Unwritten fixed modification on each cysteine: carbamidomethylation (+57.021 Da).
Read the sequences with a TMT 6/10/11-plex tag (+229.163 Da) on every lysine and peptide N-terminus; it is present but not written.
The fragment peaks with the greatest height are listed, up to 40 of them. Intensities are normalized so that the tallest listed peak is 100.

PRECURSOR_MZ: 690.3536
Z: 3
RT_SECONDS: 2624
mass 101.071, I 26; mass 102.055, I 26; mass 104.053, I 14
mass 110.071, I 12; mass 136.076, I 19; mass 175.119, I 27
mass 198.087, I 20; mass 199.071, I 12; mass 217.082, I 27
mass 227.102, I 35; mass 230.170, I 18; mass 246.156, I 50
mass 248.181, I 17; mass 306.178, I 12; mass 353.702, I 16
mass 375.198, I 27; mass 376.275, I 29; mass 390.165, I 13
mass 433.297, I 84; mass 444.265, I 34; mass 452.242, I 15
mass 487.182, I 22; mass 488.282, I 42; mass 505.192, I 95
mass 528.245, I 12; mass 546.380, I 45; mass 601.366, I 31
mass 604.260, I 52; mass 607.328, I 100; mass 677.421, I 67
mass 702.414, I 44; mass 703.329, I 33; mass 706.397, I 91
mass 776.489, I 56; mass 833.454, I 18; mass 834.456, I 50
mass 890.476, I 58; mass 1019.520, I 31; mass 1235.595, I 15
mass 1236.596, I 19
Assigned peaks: 175.119: y1 +R, 246.156: y2 +A, 375.198: y3 +E, 488.282: y4 +L, 601.366: y5 +L, 702.414: y6 +T, 833.454: y7 +M, 890.476: y8 +G, 1019.520: y9 +E, 1235.595: y11 +SE, 444.265: b2 +VD, 607.328: b3 +Y, 706.397: b4 +V, 834.456: b5 +Q, 1236.596: b9, 199.071: SE-H2O internal, 217.082: SE internal, 101.071: immonium Q, 102.055: immonium E, 104.053: immonium M, 136.076: immonium Y, 230.170: cleaved tag
Hits: {"VDYVQSEEGMTLLEAR": 0.99}
Mass error: +1.9 ppm | Bond coverage: 13 of 15 | Protein: Molybdate ABC transporter substrate-binding protein (modA, A0A6P1ZHP4) | Residues: 234-249 | Measured neutral mass: 2068.039 Da | Peptide ends: one end was not made by the enzyme | Stretches of unproven order: V1-D2, S6-E7

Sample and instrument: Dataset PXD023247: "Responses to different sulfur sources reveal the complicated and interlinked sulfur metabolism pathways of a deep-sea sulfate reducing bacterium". Sample: Oceanidesulfovibrio marinus. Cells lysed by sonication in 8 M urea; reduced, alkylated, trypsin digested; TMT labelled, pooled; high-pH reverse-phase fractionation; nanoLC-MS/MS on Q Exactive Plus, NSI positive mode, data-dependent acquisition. Recorded for this sample: run type: fraction series; strain: CS1; material: cells. The protein sample was treated with trypsin for digestion. MS2 spectra: HCD, acquired on Q Exactive Plus.